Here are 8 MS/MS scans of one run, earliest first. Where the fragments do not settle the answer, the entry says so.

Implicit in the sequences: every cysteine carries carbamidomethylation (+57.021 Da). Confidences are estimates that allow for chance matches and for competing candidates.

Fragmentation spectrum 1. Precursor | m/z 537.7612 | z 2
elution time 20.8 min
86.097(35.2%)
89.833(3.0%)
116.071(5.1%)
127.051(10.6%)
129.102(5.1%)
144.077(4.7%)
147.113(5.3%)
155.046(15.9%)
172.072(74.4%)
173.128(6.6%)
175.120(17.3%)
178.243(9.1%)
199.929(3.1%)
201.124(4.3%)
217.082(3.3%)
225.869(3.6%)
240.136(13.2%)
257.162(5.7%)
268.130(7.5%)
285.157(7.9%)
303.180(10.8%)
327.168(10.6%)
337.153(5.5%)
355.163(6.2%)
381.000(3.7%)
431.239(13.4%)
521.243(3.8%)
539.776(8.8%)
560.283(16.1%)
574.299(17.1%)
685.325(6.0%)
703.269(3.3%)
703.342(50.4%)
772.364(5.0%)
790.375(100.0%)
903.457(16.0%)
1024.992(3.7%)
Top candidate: GNLSEE[Methyl]QQR
Estimated confidence: 0.45
Lower-ranked matches: GNLSE[Methyl]EQQR (0.45)
The doubt is over which residue is modified.
Annotated peaks for the leading candidate: 86.097 = imm(L/I), 144.077 = a2, 155.046 = b2-NH3, 172.072 = b2, 173.128 = internal LS-CO, 175.120 = y1, 201.124 = internal LS, 217.082 = internal SE, 257.162 = a3, 268.130 = b3-NH3, 285.157 = b3, 303.180 = y2, 355.163 = b4-NH3, 431.239 = y3, 574.299 = y4, 685.325 = y5-H2O, 703.342 = y5, 772.364 = y6-H2O, 790.375 = y6, 903.457 = y7

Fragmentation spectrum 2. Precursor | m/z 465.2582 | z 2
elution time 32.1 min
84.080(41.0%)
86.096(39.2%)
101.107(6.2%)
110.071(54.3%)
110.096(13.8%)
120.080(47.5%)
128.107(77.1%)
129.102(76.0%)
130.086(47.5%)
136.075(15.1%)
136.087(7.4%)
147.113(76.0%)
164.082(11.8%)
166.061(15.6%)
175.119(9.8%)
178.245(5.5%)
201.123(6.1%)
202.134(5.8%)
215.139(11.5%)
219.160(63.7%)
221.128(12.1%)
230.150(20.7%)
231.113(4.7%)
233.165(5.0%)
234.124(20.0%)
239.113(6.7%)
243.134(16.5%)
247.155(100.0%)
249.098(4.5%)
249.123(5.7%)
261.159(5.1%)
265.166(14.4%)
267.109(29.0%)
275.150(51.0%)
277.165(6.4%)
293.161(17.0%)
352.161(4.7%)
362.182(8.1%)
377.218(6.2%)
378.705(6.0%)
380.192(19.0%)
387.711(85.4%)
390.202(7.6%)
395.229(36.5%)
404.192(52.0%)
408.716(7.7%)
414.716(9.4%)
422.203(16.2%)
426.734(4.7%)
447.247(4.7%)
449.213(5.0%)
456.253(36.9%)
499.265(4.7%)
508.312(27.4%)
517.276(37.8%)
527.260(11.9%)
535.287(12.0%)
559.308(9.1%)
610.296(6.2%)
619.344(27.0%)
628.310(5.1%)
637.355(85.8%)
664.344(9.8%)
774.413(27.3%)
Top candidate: [Acetyl]-LHEIFTK
Estimated confidence: 0.90
Annotated peaks: 84.080 = imm(K-NH3), 86.096 = imm(L/I), 101.107 = imm(K), 110.071 = imm(H), 120.080 = imm(F), 128.107 = a1, 129.102 = y1-H2O, 130.086 = y1-NH3, 147.113 = y1, 215.139 = internal EI-CO, 221.128 = internal FT-CO, 230.150 = y2-H2O, 231.113 = internal FT-H2O, 233.165 = internal IF-CO, 239.113 = internal HE-CO, 243.134 = internal EI, 249.098 = internal HE-H2O, 249.123 = internal FT, 261.159 = internal IF, 265.166 = a2, 267.109 = internal HE, 275.150 = b2-H2O, 293.161 = b2, 362.182 = internal HEI-H2O, 377.218 = y3-H2O, 378.705 = y6-H2O^2, 380.192 = internal HEI, 387.711 = y6^2, 390.202 = internal EIF, 395.229 = y3, 404.192 = b3-H2O, 422.203 = b3, 456.253 = prec-H2O^2, 508.312 = y4, 517.276 = b4-H2O, 527.260 = internal HEIF, 535.287 = b4, 619.344 = y5-H2O, 637.355 = y5, 664.344 = b5-H2O, 774.413 = y6

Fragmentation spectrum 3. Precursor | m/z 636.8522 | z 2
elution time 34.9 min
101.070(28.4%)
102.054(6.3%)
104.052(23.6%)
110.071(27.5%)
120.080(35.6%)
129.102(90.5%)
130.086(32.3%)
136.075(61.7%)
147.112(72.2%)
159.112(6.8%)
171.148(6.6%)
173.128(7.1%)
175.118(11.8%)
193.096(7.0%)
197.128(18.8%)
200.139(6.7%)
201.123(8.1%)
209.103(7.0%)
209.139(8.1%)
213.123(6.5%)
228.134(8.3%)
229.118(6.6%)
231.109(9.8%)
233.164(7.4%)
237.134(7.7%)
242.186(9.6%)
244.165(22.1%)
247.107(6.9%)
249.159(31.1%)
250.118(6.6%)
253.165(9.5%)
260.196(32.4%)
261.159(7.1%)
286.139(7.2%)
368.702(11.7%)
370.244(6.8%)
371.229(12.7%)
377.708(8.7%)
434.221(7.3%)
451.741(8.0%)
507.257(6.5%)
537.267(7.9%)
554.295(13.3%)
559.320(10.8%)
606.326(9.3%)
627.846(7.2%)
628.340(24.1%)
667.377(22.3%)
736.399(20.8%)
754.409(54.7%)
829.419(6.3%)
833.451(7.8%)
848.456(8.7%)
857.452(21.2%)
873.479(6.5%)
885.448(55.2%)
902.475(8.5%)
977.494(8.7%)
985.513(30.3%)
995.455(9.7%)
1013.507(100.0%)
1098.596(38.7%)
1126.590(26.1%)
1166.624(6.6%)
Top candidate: [Delta:H(2)C(2)]-LREEISMQIK
Estimated confidence: 0.80
Annotated peaks: 101.070 = imm(Q), 102.054 = imm(E), 104.052 = imm(M), 129.102 = y1-H2O, 130.086 = y1-NH3, 147.112 = y1, 173.128 = internal IS-CO, 201.123 = internal IS, 242.186 = y2-H2O, 260.196 = y2, 368.702 = b6-H2O^2, 370.244 = y3-H2O, 371.229 = y3-NH3, 377.708 = b6^2, 434.221 = b7-H2O^2, 507.257 = b8^2, 537.267 = b4-NH3, 554.295 = b4, 606.326 = y5, 627.846 = prec-H2O^2, 628.340 = prec-NH3^2, 667.377 = b5, 736.399 = b6-H2O, 754.409 = b6, 848.456 = y7, 857.452 = a7, 885.448 = b7, 977.494 = y8, 985.513 = a8, 1013.507 = b8, 1098.596 = a9, 1126.590 = b9

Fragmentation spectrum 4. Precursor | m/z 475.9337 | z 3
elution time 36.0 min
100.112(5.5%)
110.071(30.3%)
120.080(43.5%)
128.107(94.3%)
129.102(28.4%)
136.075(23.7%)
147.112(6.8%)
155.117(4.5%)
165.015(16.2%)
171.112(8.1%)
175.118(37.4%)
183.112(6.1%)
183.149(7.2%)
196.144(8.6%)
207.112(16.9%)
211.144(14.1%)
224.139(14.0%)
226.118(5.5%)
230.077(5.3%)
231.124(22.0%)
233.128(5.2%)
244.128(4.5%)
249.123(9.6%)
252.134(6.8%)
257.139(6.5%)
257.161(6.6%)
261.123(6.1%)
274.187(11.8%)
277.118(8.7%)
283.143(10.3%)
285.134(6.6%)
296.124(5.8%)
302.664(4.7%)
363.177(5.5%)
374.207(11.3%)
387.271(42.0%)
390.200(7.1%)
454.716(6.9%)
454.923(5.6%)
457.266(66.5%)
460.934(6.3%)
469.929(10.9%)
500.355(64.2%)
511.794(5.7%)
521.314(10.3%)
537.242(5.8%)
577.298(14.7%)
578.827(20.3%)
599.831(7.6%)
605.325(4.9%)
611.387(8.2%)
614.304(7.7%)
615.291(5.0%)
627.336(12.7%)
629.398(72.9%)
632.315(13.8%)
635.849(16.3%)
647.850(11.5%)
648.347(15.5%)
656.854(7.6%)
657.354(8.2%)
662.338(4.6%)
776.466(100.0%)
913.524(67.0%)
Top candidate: [Acetyl]-INDKHFEIIVR
Estimated confidence: 0.90
Annotated peaks: 110.071 = imm(H), 120.080 = imm(F), 128.107 = a1, 175.118 = y1, 230.077 = internal ND, 244.128 = internal DK, 249.123 = internal FE-CO, 252.134 = b2-H2O, 257.139 = b4^2, 257.161 = y2-NH3, 274.187 = y2, 277.118 = internal FE, 285.134 = internal HF, 387.271 = y3, 390.200 = internal FEI, 454.716 = b7-H2O^2, 457.266 = y7^2, 469.929 = prec-H2O^3, 500.355 = y4, 521.314 = y8^2, 578.827 = y9^2, 611.387 = y5-H2O, 627.336 = y10-NH3^2, 629.398 = y5, 632.315 = b5-H2O, 635.849 = y10^2, 776.466 = y6, 913.524 = y7

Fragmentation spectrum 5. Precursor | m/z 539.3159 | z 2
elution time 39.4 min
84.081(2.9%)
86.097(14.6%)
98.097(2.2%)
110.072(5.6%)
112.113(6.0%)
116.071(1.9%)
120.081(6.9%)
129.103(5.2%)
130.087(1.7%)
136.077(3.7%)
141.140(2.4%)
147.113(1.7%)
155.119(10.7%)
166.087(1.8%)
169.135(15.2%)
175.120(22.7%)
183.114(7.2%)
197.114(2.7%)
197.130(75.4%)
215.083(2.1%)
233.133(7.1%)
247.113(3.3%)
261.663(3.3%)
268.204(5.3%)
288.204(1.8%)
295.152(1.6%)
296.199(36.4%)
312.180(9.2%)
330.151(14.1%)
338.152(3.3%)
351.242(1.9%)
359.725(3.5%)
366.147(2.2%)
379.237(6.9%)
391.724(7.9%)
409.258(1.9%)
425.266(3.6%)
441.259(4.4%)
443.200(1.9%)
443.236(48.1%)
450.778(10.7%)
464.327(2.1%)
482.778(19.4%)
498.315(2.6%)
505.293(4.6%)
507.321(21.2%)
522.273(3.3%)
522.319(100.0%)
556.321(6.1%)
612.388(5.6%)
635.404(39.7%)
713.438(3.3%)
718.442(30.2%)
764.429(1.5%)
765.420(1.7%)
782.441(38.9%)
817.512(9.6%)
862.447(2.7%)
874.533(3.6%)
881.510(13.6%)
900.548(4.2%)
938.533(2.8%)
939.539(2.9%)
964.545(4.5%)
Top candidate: [Delta:H(2)C(2)]-IGVM[Oxidation]LPLHR
Estimated confidence: 0.80
Annotated peaks: 86.097 = imm(L/I), 110.072 = imm(H), 112.113 = a1, 169.135 = a2, 175.120 = y1, 197.130 = b2, 247.113 = internal VM[Oxidation], 261.663 = y4^2, 268.204 = a3, 295.152 = y2-NH3, 296.199 = b3, 312.180 = y2, 359.725 = y6-CH4SO^2, 379.237 = b4-CH4SO, 391.724 = y6^2, 409.258 = y7-CH4SO^2, 425.266 = y3, 441.259 = y7^2, 443.236 = b4, 505.293 = y4-NH3, 507.321 = prec-CH4SO^2, 522.319 = y4, 556.321 = b5, 635.404 = y5, 718.442 = y6-CH4SO, 765.420 = y6-NH3, 782.441 = y6, 817.512 = y7-CH4SO, 874.533 = y8-CH4SO, 881.510 = y7, 938.533 = y8, 939.539 = y8+i

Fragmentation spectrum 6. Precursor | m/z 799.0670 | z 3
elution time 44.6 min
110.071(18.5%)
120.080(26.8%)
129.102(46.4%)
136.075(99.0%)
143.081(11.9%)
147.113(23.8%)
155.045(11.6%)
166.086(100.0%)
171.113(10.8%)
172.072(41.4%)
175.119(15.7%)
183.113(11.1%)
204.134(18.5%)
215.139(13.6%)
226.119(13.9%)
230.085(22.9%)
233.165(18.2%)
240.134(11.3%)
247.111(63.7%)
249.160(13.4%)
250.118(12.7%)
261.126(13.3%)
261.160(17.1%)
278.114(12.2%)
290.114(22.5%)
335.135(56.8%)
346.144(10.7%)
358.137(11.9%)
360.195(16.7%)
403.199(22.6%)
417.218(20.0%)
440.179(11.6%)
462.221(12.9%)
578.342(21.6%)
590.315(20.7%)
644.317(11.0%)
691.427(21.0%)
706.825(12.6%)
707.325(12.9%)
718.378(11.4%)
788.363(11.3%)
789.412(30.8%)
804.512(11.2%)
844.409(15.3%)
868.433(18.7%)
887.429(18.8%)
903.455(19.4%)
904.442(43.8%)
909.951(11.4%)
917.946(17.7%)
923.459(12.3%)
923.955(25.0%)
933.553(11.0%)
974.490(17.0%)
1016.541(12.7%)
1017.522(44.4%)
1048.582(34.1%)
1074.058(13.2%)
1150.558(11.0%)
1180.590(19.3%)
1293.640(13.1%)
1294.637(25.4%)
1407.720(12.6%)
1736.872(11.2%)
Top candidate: GNYLLFLTADHGAAH[Oxidation]NYNFLK
Estimated confidence: 0.60
Annotated peaks: 110.071 = imm(H), 120.080 = imm(F), 129.102 = y1-H2O, 136.075 = imm(Y), 147.113 = y1, 155.045 = b2-NH3, 172.072 = b2, 204.134 = y3^2, 261.160 = y4^2, 335.135 = b3, 644.317 = y11^2, 844.409 = y15^2, 917.946 = y16^2, 974.490 = y17^2, 1150.558 = y10

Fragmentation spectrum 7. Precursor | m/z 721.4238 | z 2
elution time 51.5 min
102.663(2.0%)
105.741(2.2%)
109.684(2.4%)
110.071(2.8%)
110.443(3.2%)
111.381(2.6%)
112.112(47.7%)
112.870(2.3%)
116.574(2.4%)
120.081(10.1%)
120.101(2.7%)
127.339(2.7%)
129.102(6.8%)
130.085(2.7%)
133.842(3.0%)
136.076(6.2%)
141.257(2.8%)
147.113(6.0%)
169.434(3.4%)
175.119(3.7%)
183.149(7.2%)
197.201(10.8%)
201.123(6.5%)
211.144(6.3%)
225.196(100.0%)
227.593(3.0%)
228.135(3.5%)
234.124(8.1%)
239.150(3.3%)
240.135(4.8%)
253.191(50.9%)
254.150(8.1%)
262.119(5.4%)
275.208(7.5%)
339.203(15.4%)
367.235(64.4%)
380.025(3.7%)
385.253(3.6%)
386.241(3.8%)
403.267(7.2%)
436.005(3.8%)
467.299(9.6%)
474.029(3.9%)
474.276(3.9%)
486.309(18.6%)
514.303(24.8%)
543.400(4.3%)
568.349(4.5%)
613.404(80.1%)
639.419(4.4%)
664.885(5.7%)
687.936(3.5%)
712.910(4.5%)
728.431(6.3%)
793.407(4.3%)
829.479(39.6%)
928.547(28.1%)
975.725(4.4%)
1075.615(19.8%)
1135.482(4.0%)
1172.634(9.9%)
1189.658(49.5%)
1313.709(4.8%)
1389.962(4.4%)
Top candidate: [Delta:H(2)C(2)]-ILNFVTDPLQKK
Estimated confidence: 0.70
Annotated peaks: 112.112 = a1, 120.081 = imm(F), 129.102 = y1-H2O, 130.085 = y1-NH3, 147.113 = y1, 183.149 = internal PL-CO, 201.123 = internal VT, 211.144 = internal PL, 225.196 = a2, 228.135 = internal LN, 234.124 = internal NF-CO, 253.191 = b2, 262.119 = internal NF, 275.208 = y2, 339.203 = internal PLQ, 367.235 = b3, 386.241 = y3-NH3, 403.267 = y3, 467.299 = internal PLQK, 486.309 = a4, 514.303 = b4, 613.404 = y5, 712.910 = prec-NH3^2, 728.431 = y6, 829.479 = y7, 928.547 = y8, 1075.615 = y9, 1172.634 = y10-NH3, 1189.658 = y10

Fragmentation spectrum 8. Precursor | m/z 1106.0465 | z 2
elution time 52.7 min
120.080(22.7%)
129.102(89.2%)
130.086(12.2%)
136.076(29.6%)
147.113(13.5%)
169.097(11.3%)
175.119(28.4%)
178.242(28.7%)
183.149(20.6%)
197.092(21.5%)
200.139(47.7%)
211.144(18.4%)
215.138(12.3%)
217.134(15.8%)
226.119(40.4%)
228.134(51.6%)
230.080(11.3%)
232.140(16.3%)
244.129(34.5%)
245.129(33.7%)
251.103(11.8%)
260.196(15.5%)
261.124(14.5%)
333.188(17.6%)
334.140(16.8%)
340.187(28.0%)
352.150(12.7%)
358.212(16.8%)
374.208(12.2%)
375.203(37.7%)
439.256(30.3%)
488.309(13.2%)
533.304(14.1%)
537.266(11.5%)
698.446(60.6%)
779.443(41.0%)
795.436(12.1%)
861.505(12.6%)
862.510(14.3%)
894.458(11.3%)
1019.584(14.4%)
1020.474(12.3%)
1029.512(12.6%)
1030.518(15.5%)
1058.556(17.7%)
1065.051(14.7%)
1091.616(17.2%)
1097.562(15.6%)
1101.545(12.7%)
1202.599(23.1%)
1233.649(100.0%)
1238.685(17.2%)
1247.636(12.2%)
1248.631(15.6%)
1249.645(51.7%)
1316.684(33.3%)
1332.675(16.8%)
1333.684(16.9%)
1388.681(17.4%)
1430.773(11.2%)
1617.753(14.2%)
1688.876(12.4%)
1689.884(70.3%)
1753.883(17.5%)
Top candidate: NIFYM[Oxidation]CQFASAYPLEVLK as its M+1 isotope
Estimated confidence: 0.80
Annotated peaks: 120.080 = imm(F), 129.102 = y1-H2O, 130.086 = y1-NH3, 136.076 = imm(Y), 147.113 = y1, 200.139 = a2, 228.134 = b2, 260.196 = y2, 340.187 = internal PLE, 374.208 = internal YPL, 375.203 = b3, 439.256 = internal PLEV, 488.309 = y4, 698.446 = y6, 861.505 = y7, 862.510 = y7+i, 1019.584 = y9

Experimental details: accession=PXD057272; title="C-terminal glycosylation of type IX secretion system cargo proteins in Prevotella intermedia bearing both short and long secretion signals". Sample organism: Prevotella intermedia ATCC 25611 = DSM 20706. The study characterises C-terminal glycosylation and signal cleavage of type IX secretion system cargo proteins in Prevotella intermedia, which carry short or long C-terminal signal domains. Membrane and outer membrane vesicle fractions were partially deglycosylated, separated by SDS-PAGE into gel segments and analysed by LC-MS/MS; culture fluid proteins below 10 kDa were analysed to locate cleavage sites. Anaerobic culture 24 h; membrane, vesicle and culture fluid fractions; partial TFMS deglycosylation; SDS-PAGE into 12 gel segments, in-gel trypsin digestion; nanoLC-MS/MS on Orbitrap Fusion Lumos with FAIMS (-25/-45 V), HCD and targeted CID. Experimental condition: strain: ATCC 25611; medium: brain-heart infusion and tryptic soy broth with hemin, vitamin K and cysteine; time: 24 h growth. Digestion: trypsin. The instrument used was Orbitrap Fusion Lumos.